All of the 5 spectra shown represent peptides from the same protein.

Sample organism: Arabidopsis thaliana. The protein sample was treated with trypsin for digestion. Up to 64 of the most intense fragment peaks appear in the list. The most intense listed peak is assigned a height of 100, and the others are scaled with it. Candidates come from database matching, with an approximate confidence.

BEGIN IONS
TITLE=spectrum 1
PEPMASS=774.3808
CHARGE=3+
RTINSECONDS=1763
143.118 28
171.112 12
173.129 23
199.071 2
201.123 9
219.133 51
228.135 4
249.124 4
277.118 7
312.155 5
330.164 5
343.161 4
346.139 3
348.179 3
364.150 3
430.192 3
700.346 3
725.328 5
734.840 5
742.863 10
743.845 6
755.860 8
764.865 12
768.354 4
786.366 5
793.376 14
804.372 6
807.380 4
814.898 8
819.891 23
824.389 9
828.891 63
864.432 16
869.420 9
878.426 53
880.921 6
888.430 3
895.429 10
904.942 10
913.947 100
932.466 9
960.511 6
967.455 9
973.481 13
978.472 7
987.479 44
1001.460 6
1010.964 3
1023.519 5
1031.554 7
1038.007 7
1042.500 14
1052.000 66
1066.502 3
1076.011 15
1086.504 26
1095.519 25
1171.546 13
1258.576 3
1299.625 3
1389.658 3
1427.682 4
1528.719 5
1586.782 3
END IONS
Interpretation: GLGDSSSSLKPSSSHTQVAFESI, probability 99%
Fragment annotation: 219.133 = y2+, 348.179 = y3+, 1389.658 = y13+, 1076.011 = y21++, 171.112 = b2+, 228.135 = b3+, 343.161 = b4+, 430.192 = b5+, 804.372 = b9+, 932.466 = b10+, 1427.682 = b15+, 1528.719 = b16+, 764.865 = b16++, 828.891 = b17++, 878.426 = b18++, 913.947 = b19++, 987.479 = b20++, 1052.000 = b21++, 1095.519 = b22++, 201.123 = y2-H2O+, 330.164 = y3-H2O+, 786.366 = b9-H2O+, 755.860 = b16-H2O++, 819.891 = b17-H2O++, 869.420 = b18-H2O++, 904.942 = b19-H2O++, 978.472 = b20-H2O++, 1086.504 = b22-H2O++, 143.118 = a2+, 249.124 = internal-FE-CO, 277.118 = internal-FE, 346.139 = internal-FES-H2O, 364.150 = internal-FES

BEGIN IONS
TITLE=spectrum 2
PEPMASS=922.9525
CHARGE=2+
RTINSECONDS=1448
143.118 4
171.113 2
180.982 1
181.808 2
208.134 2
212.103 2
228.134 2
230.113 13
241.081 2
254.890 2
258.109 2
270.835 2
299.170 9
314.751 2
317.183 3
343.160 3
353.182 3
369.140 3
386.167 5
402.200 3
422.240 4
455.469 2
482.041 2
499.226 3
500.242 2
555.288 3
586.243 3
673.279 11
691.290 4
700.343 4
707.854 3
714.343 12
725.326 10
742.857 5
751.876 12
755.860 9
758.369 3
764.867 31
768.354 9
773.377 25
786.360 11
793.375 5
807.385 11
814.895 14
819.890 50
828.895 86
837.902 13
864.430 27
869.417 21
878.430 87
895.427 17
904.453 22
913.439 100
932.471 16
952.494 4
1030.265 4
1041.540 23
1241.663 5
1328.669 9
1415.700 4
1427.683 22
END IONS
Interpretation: GLGDSSSSLKPSSSHTQVA, probability 99%
Fragment annotation: 317.183 = y3+, 555.288 = y5+, 913.439 = y9+, 1041.540 = y10+, 1328.669 = y13+, 751.876 = y15++, 837.902 = y17++, 171.113 = b2+, 228.134 = b3+, 343.160 = b4+, 691.290 = b8+, 932.471 = b10+, 1427.683 = b15+, 714.343 = b15++, 764.867 = b16++, 828.895 = b17++, 878.430 = b18++, 299.170 = y3-H2O+, 895.427 = y9-H2O+, 586.243 = b7-H2O+, 673.279 = b8-H2O+, 786.360 = b9-H2O+, 755.860 = b16-H2O++, 819.890 = b17-H2O++, 869.417 = b18-H2O++, 143.118 = a2+, 212.103 = internal-TQ-H2O, 230.113 = internal-TQ

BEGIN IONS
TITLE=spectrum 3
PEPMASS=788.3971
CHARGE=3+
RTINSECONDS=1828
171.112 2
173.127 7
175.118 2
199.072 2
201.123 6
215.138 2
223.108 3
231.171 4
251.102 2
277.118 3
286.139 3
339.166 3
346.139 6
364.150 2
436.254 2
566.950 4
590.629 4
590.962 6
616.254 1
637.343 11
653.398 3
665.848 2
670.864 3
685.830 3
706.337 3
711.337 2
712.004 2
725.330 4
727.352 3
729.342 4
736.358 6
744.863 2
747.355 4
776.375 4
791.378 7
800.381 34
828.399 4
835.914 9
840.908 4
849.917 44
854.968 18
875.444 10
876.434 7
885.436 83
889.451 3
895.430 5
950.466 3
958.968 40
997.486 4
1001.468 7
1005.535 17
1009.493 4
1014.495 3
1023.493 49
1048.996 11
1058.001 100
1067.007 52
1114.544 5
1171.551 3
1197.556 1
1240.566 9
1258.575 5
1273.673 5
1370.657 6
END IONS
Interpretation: LGDSSSSLKPSSSHTQVAFESIV, probability 99%
Fragment annotation: 231.171 = y2+, 744.863 = y14++, 171.112 = b2+, 286.139 = b3+, 747.355 = b8+, 875.444 = b9+, 1370.657 = b14+, 685.830 = b14++, 736.358 = b15++, 800.381 = b16++, 849.917 = b17++, 885.436 = b18++, 958.968 = b19++, 1023.493 = b20++, 1067.007 = b21++, 616.254 = b7-H2O+, 729.342 = b8-H2O+, 727.352 = b15-H2O++, 791.378 = b16-H2O++, 840.908 = b17-H2O++, 876.434 = b18-H2O++, 950.466 = b19-NH3++, 1014.495 = b20-H2O++, 1058.001 = b21-H2O++, 1114.544 = b22-H2O++, 173.127 = internal-SL-CO, 201.123 = internal-SL, 277.118 = internal-FE, 346.139 = internal-FES-H2O, 364.150 = internal-FES

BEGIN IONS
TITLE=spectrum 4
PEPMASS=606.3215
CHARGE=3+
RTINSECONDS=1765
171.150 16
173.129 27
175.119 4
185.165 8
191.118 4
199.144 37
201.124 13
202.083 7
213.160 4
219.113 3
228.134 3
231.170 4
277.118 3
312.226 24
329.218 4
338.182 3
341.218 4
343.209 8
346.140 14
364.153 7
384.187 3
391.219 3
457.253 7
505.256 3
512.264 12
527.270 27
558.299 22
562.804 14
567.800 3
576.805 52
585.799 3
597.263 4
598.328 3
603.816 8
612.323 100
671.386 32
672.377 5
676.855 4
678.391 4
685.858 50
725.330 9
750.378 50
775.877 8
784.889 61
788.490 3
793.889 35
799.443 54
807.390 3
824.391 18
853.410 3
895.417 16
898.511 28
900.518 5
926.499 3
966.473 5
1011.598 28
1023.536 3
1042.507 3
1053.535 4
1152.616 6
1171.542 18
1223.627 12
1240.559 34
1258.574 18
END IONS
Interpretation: SLKPSSSHTQVAFESIV, probability 99%
Fragment annotation: 231.170 = y2+, 201.124 = b2+, 329.218 = b3+, 1053.535 = b10+, 527.270 = b10++, 576.805 = b11++, 612.323 = b12++, 685.858 = b13++, 750.378 = b14++, 793.889 = b15++, 213.160 = y2-H2O+, 567.800 = b11-H2O++, 676.855 = b13-H2O++, 784.889 = b15-H2O++, 173.129 = a2+, 191.118 = internal-AF-CO, 219.113 = internal-AF, 228.134 = internal-QV, 277.118 = internal-FE, 346.140 = internal-FES-H2O, 364.153 = internal-FES, 597.263 = internal-PSSSHT

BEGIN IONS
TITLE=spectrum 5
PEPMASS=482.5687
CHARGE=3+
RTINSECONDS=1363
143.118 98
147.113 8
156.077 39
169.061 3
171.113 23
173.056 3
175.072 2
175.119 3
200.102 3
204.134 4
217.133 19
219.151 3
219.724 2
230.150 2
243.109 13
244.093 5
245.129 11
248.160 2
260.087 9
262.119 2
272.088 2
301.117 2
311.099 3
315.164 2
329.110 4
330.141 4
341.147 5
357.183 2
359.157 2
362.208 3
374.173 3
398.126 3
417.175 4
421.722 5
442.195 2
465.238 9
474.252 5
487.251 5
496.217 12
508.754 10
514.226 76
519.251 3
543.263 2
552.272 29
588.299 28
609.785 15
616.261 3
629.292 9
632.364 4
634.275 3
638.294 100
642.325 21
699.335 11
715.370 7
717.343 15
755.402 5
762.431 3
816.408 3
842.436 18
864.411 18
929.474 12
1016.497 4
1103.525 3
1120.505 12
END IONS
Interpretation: GLGDSSSSLKPSSSH, probability 99%
Fragment annotation: 156.077 = y1+, 243.109 = y2+, 330.141 = y3+, 417.175 = y4+, 514.226 = y5+, 642.325 = y6+, 755.402 = y7+, 842.436 = y8+, 421.722 = y8++, 929.474 = y9+, 465.238 = y9++, 1016.497 = y10+, 508.754 = y10++, 1103.525 = y11+, 552.272 = y11++, 609.785 = y12++, 638.294 = y13++, 171.113 = b2+, 496.217 = y5-H2O+, 543.263 = y11-H2O++, 629.292 = y13-H2O++, 143.118 = a2+, 173.056 = internal-GD, 175.072 = internal-SS, 260.087 = internal-GDS, 359.157 = internal-PSSS

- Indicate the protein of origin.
  Probable alpha,alpha-trehalose-phosphate synthase [UDP-forming] 8 (TPS8, Q0WUI9).

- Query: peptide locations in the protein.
  GLGDSSSSLKPSSSH (833-847), GLGDSSSSLKPSSSHTQVA (833-851), GLGDSSSSLKPSSSHTQVAFESI (833-855), LGDSSSSLKPSSSHTQVAFESIV (834-856), SLKPSSSHTQVAFESIV (840-856).

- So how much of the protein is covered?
  24 of 856 amino acid residues (3%).